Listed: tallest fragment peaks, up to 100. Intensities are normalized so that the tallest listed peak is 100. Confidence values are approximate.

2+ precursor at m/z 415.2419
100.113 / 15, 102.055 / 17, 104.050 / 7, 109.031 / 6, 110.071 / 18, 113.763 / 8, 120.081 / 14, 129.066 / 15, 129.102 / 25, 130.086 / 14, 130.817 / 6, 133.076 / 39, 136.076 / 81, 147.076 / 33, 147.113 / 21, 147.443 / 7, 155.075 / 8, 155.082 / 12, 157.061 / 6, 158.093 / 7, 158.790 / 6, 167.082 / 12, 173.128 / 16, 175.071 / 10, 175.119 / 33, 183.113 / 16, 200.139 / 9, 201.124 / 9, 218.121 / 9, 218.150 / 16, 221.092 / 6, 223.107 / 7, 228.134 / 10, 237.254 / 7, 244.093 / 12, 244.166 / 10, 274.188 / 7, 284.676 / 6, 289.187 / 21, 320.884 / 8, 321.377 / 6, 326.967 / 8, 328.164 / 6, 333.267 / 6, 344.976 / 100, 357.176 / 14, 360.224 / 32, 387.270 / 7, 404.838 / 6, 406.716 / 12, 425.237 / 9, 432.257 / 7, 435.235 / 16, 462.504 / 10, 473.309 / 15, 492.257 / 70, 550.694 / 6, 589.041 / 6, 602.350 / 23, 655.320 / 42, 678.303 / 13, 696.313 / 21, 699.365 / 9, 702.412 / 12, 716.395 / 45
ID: INEIAAAK 99%
Calculated monoisotopic mass: 828.4705 Da | Error: -1.5 ppm | Share of listed intensity explained: 26% | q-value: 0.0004 | Residues the ladder does not order: none
Interpreted peaks: 102.055 imm(E), 129.102 y1-H2O, 130.086 y1-NH3, 147.113 y1, 200.139 a2, 201.124 y2-NH3, 218.150 y2, 228.134 b2, 289.187 y3, 357.176 b3, 360.224 y4, 473.309 y5, 602.350 y6, 699.365 y7-NH3, 716.395 y7

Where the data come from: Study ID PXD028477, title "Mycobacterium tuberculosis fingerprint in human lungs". Organisms in this study: Homo sapiens and Mycobacterium tuberculosis H37Rv. Conditions of this sample: material: exhaled breath condensate; extract: total protein, trypsin digest. Digested with trypsin. Source instrument: Q Exactive HF-X.